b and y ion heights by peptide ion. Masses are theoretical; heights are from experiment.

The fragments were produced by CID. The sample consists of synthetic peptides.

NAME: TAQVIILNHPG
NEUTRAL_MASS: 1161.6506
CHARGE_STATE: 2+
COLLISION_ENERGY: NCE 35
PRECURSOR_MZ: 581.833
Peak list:
173.092  8% y2
301.151  23% b3
310.151  14% y3
325.685  7% y6(2+)
382.227  6% y7(2+)
400.219  32% b4
424.194  73% y4
431.761  2% y8(2+)
495.790  59% y9(2+)
513.303  54% b5
531.309  2% y10(2+)
537.278  100% y5
544.317  20% b10(2+)
626.387  48% b6
650.362  83% y6
739.471  52% b7
763.446  77% y7
853.514  14% b8
862.515  38% y8
990.573  60% y9

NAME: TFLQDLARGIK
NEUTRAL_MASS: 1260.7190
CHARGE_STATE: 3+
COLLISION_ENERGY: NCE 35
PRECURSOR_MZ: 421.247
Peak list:
249.123  12% b2
329.224  2% y6(2+)
386.737  1% y7(2+)
450.767  10% y8(2+)
507.309  100% y9(2+)
580.843  6% y10(2+)

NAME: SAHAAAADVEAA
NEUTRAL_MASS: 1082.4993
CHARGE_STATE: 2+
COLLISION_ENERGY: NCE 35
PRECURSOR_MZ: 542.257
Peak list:
161.092  2% y2
290.135  2% y3
389.203  2% y4
397.693  4% b9(2+)
438.210  1% b5
462.215  24% b10(2+)
463.222  8% y10(2+)
497.733  100% b11(2+)
504.230  2% y5
509.247  2% b6
580.284  4% b7
695.311  4% b8
794.379  9% b9
923.422  21% b10

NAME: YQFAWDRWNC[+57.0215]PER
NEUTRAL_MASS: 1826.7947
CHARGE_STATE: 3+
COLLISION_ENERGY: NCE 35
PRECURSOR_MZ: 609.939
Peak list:
292.129  12% b2
401.214  1% y3
439.198  3% b3
509.238  2% y7(2+)
510.235  2% b4
561.245  1% y4
566.751  3% y8(2+)
659.791  11% y9(2+)
695.309  18% y10(2+)
696.314  5% b5
768.844  100% y11(2+)
832.873  3% y12(2+)

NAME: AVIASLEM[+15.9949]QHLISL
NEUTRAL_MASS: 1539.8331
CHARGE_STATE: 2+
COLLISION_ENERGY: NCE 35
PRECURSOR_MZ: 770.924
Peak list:
219.134  1% y2
284.197  3% b3
355.234  3% b4
442.266  2% b5
445.302  2% y4
548.776  11% b10(2+)
555.350  4% b6
582.361  3% y5
593.810  1% y10(2+)
605.318  47% b11(2+)
629.329  3% y11(2+)
661.860  100% b12(2+)
684.393  5% b7
685.871  4% y12(2+)
705.376  23% b13(2+)
710.420  2% y6
735.405  1% y13(2+)
831.428  3% b8
857.455  6% y7
959.487  2% b9
986.498  7% y8
1096.546  6% b10
1099.582  2% y9
1186.614  4% y10
1209.630  11% b11
1257.651  2% y11
1322.714  22% b12

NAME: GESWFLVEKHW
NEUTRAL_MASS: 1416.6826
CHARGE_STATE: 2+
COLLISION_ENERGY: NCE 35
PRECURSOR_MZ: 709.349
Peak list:
205.097  1% y1
274.103  7% b3
342.156  30% y2
460.183  3% b4
470.251  18% y3
479.761  3% y7(2+)
572.801  17% y8(2+)
599.294  28% y4
607.251  39% b5
616.317  100% y9(2+)
680.838  4% y10(2+)
698.362  19% y5
720.335  4% b6
811.446  36% y6
819.404  8% b7
948.446  9% b8
958.515  37% y7
1076.541  3% b9
1144.594  3% y8
1213.600  2% b10
1231.626  6% y9

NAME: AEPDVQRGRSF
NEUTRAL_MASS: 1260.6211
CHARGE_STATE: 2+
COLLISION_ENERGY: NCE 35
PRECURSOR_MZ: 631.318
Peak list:
425.238  59% y7(2+)
466.241  4% y4
505.262  6% b9(2+)
531.278  100% y9(2+)
548.778  3% b10(2+)
595.799  1% y10(2+)
622.342  4% y5
796.395  1% b7